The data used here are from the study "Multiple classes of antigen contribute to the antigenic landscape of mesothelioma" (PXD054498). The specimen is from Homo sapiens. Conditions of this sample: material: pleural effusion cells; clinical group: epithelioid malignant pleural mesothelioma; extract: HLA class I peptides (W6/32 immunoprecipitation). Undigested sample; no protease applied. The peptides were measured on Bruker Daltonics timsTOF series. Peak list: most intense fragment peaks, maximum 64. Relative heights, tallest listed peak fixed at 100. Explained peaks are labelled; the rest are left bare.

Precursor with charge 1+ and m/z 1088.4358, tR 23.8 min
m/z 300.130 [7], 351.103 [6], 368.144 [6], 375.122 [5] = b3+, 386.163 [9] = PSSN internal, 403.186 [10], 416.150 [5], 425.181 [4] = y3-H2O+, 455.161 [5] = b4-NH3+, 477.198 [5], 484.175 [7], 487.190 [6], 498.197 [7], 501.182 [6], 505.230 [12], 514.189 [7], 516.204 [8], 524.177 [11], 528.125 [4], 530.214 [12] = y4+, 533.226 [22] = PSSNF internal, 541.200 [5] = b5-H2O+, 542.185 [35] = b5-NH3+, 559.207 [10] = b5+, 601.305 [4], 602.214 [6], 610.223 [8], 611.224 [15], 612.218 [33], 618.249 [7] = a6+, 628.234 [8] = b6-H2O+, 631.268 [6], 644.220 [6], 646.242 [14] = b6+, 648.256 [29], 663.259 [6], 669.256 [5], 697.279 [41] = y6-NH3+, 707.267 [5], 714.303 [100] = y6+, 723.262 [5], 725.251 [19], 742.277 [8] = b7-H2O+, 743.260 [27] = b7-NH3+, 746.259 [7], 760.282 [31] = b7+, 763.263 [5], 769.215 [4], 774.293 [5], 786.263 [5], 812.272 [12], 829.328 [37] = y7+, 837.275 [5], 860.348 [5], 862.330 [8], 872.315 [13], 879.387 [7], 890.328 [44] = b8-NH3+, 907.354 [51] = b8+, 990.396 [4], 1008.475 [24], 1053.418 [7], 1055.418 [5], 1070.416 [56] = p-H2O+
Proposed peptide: QMDPSSNFY [almost certain]
Mods: none
Calculated mass: 1087.4281 Da
Intensity explained: 59%
Bond coverage: 6 of 8
From protein: Ras-GEF domain-containing family member 1B (RASGEF1B, Q0VAM2)
Location: 338-346
Protein's organism: Homo sapiens
Observed mass: 1087.429 Da
Residues the ladder does not order: Q1-M2, P4-S5